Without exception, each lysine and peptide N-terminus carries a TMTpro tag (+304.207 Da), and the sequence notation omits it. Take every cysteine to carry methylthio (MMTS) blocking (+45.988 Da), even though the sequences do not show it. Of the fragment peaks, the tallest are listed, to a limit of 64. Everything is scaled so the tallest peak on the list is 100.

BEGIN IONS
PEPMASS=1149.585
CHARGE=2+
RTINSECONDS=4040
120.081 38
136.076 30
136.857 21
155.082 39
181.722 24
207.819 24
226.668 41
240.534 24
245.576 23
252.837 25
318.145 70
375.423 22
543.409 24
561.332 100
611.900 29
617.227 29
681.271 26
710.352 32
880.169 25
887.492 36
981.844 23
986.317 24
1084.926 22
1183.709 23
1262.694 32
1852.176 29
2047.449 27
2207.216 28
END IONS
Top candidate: QQPTQFINPETPGYVGFA (prob. 60%); something unlisted (prob. 40%)
Measured neutral mass: 2297.155 Da
Fragment annotation:
120.081: F immonium
136.076: Y immonium
318.145: PGY internal
561.332: b2
710.352: y7
887.492: b5

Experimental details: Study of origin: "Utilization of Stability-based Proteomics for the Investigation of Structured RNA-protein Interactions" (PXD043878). The origin of the sample is Homo sapiens. Sample details: strain: LNCaP; material: nuclear lysate. The proteins had been digested by trypsin. Measured on Orbitrap Exploris 480 (HCD).